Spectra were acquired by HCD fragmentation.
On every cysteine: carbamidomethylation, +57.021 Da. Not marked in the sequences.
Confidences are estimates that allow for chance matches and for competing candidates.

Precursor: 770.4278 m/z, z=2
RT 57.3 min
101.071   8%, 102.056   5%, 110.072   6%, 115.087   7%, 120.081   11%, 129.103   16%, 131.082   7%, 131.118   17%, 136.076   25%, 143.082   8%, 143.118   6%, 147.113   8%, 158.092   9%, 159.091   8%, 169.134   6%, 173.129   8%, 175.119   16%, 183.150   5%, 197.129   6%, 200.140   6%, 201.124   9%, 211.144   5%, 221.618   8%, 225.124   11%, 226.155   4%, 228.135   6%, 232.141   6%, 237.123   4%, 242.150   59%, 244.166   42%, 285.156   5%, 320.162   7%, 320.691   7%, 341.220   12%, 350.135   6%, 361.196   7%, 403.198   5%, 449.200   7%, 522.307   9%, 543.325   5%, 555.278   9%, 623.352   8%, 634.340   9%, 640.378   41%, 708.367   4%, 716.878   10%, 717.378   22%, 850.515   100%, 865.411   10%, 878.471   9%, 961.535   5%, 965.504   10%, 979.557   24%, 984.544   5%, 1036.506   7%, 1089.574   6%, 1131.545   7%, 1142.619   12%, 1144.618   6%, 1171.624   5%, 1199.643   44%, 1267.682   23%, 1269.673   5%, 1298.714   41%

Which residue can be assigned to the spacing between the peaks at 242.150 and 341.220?
For a gap of 99.070, the match is valine (V), with residue mass 99.068.

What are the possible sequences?
- IQVGYEPLPPTIGR, very strong, 99%

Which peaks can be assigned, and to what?
imm Q (101.07), imm E (102.06), imm Y (136.08), y1-NH3 (158.09), y1 (175.12), int. PL-CO (183.15), int. QV-CO (200.14), int. PL (211.14), b2-NH3 (225.12), int. QV (228.14), y2 (232.14), b2 (242.15), int. QVG (285.16), int. VGY (320.16), b3 (341.22), int. GYE (350.14), int. VGYE (449.20), y5 (543.33), y6-NH3 (623.35), y6 (640.38), y8 (850.52), y9 (979.56), y10 (1142.62), y11 (1199.64), y12 (1298.71)

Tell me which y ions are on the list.
y1, y2, y5, y6, y8, y9, y10, y11 and y12.

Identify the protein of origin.
Mitochondrial carrier homolog 2 (MTCH2, Q9Y6C9), residues 28 to 41.